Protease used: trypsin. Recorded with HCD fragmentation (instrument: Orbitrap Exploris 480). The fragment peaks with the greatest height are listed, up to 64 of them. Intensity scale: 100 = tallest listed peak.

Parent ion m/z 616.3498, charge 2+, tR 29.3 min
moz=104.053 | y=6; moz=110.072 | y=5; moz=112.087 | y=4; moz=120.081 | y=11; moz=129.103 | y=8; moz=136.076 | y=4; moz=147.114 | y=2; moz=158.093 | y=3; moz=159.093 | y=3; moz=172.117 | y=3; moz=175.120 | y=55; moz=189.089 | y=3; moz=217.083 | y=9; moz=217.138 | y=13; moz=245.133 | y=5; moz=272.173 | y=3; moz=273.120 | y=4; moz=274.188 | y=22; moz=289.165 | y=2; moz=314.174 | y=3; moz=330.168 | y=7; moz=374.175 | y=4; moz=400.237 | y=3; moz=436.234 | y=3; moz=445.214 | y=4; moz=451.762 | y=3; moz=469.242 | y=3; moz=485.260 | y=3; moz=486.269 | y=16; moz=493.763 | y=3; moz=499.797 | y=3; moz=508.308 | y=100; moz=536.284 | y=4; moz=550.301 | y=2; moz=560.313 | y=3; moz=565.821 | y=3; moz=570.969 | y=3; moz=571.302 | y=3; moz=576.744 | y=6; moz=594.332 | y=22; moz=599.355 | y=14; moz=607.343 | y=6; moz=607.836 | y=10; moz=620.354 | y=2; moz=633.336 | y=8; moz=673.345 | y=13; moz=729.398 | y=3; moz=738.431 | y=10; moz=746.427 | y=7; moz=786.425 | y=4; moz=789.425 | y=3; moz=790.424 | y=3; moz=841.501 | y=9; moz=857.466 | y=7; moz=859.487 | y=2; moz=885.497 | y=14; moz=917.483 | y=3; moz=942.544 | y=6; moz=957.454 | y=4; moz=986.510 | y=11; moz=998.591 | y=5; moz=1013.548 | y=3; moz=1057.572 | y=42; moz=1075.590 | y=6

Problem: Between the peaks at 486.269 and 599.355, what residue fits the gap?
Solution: Observed 113.086, residue mass 113.084, matched to leucine or isoleucine (L/I).

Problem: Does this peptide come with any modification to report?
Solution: No, there is none to report.

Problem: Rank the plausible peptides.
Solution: TDLFRLPVDR - secure

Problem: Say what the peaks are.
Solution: y8^2 = 508.308, y1 = 175.120, b9 = 1057.572, y4 = 486.269, y5 = 599.355, y7-17 = 885.497, imm F = 120.081, precursor-17^2 = 607.836, y6-17 = 738.431, b2 = 217.083, b5 = 633.336, b6 = 746.427, b3 = 330.168, b8 = 942.544, precursor-18^2 = 607.343, y8-17 = 998.591, y2-17 = 273.120, imm R-17 = 112.087, y1-17 = 158.093, y7^2 = 451.762, y4-17 = 469.242, b6-17 = 729.398, a2 = 189.089, y8-17^2 = 499.797, y9^2 = 565.821
Probable co-eluting peptide: MLEALHFDVR/2 at m/z 615.82, with b2 = 245.133, y2 = 274.188, b3 = 374.175, b4 = 445.214, y4 = 536.284, y5 = 673.345, y6 = 786.425, y7 = 857.466, b8 = 957.454, y8 = 986.510